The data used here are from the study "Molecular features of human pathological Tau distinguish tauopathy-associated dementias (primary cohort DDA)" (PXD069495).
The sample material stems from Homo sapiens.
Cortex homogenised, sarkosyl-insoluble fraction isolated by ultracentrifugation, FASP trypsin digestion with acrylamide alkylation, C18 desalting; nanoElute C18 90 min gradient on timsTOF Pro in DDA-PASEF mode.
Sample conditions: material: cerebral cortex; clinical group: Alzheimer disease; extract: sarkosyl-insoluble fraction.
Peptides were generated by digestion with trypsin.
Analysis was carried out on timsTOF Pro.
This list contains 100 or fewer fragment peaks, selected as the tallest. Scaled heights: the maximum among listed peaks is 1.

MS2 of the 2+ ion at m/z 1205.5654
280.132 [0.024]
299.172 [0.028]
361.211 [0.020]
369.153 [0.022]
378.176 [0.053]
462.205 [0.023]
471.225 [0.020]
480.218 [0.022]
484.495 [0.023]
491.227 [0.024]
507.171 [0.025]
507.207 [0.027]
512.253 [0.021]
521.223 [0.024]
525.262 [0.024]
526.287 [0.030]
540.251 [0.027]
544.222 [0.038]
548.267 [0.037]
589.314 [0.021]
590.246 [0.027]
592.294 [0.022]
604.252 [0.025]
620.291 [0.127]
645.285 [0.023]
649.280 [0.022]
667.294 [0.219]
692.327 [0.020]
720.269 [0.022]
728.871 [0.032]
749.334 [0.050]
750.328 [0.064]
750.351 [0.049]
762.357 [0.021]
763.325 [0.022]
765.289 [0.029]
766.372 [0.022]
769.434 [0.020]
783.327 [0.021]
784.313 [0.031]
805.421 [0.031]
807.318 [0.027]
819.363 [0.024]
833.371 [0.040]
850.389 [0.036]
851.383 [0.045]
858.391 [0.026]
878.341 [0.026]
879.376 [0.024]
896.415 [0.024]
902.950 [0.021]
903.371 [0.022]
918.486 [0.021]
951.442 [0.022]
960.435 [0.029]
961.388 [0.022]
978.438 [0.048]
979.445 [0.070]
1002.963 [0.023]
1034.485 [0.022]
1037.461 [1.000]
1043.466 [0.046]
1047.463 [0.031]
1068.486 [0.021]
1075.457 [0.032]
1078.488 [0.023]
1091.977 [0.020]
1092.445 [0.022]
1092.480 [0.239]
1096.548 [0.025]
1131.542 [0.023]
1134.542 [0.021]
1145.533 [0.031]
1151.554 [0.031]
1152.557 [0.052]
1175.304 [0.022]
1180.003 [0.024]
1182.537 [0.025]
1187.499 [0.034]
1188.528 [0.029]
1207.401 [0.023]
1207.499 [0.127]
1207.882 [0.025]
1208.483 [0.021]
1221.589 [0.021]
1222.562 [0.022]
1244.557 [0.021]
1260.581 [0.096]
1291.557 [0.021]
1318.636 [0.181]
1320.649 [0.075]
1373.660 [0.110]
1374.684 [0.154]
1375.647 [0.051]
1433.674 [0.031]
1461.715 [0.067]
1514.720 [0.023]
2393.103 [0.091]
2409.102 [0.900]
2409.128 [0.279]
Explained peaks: 667.294 y5 | 766.372 y6 +V | 1037.461 y8 +PC(+71.04) | 1221.589 y10 +AL | 1318.636 y11 +P | 507.207 b4 | 620.291 b5 +L | 749.334 b6 +E | 850.389 b7 +T | 978.438 b8 +Q | 1092.480 b9 +N | 1260.581 b11 +PA | 1373.660 b12 +L | 521.223 y4-NH3 | 649.280 y5-H2O | 960.435 b8-H2O | 1075.457 b9-NH3 | 592.294 a5
Assignment: EVDYLETQNPALPC(+71.04)VEFDEK, 98%
Elemental formula: C106H160N24O38S
Theoretical neutral mass: 2409.1046 Da
Taxon: Homo sapiens
Order taken from the database: E1-Y4, P13-C14, E16-K20